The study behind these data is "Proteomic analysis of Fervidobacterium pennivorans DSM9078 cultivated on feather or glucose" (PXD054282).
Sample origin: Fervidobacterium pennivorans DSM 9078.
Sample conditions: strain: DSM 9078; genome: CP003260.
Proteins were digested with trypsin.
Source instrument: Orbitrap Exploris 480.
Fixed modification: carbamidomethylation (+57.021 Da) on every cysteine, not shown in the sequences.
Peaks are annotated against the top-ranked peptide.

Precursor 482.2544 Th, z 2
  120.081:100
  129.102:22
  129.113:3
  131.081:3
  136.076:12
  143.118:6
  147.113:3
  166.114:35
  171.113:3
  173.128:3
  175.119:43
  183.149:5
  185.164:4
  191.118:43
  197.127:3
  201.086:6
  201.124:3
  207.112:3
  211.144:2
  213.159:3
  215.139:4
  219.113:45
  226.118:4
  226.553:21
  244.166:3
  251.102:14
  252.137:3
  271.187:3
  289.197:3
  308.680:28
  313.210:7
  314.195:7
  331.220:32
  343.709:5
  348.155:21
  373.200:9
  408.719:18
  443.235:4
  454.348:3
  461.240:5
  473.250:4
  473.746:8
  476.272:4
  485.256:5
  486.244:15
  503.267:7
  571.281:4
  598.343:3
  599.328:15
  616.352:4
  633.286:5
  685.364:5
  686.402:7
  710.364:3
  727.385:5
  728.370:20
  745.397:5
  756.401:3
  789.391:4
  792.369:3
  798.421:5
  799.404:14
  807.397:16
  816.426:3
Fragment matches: [(120.081, "imm. F"), (219.113, "b2"), (175.119, "y1"), (191.118, "a2"), (331.220, "y2"), (308.680, "y5(2+)"), (348.155, "b3"), (728.370, "y6-17"), (408.719, "y7(2+)"), (486.244, "y4-17"), (599.328, "y5-17"), (799.404, "y7-17"), (373.200, "y6(2+)"), (473.746, "precursor-17(2+)"), (314.195, "y2-17"), (503.267, "y4"), (313.210, "y2-18"), (201.086, "int. AE"), (143.118, "int. LG-28"), (745.397, "y6"), (798.421, "y7-18"), (633.286, "b6"), (461.240, "b4"), (727.385, "y6-18"), (485.256, "y4-18"), (473.250, "precursor-18(2+)"), (789.391, "b7"), (443.235, "b4-18"), (616.352, "y5"), (598.343, "y5-18"), (816.426, "y7"), (129.113, "imm. R"), (171.113, "int. LG"), (252.137, "y4(2+)")]
Interpretation: FAELGDRR
Probability correct: 99%
Other candidates: none in contention
Calculated mass: 962.4934 Da
Error: +0.9 ppm
Cleavages seen: 6 of 7
From protein: Large ribosomal subunit protein bL17 (rplQ, H9UD68)
Residues: 77-84
Precursor neutral mass: 962.494 Da
Peptide ends: one end was not made by the enzyme
Residues whose order the peaks leave open: G5-D6